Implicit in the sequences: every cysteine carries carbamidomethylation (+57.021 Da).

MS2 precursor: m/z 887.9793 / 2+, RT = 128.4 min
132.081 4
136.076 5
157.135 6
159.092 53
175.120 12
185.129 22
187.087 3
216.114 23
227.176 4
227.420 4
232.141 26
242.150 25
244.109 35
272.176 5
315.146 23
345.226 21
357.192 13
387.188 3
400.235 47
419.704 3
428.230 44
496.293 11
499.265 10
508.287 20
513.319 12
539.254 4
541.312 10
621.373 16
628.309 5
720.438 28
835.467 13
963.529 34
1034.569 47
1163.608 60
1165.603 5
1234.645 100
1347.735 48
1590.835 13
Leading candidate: LAGWLAEAQDVLYLGR
Confidence: very strong
Formula: C82H127N21O23
Precursor mass error: +1.5 ppm
Cleavages seen: 14 of 15
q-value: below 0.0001
Protein: Glutamine--fructose-6-phosphate aminotransferase [isomerizing] (glmS, A1AZN7)
Protein positions: 453-468
Neutral mass: 1773.944 Da
Residues whose order the peaks leave open: L1-A2
Peak assignments:
132.081 4 ?
136.076 5 imm Y
157.135 6 a2
159.092 53 imm W
175.120 12 y1
185.129 22 b2
187.087 3 ?
216.114 23 int(GW-CO)
227.176 4 ?
227.420 4 ?
232.141 26 y2
242.150 25 b3
244.109 35 int(GW)
272.176 5 ?
315.146 23 int(AGW)
345.226 21 y3
357.192 13 int(GWL)
387.188 3 ?
400.235 47 a4
419.704 3 ?
428.230 44 b4
496.293 11 ?
499.265 10 ?
508.287 20 y4
513.319 12 a5
539.254 4 ?
541.312 10 b5
621.373 16 y5
628.309 5 ?
720.438 28 y6
835.467 13 y7
963.529 34 y8
1034.569 47 y9
1163.608 60 y10
1165.603 5 ?
1234.645 100 y11
1347.735 48 y12
1590.835 13 y14

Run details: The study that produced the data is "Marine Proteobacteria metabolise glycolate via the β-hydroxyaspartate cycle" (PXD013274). The specimen is from Paracoccus denitrificans PD1222. The study asks how marine Proteobacteria assimilate glyoxylate derived from glycolate, and proposes the β-hydroxyaspartate cycle. The proteome of Paracoccus denitrificans grown on glycolate was compared with growth on succinate, with four replicate cultures per carbon source. Sample details: strain: PD1222; material: cells; time: mid-exponential phase; extract: SDS lysate, tryptic peptides (SP3). Enzyme used for proteolysis: trypsin. The instrument in this experiment was Q Exactive.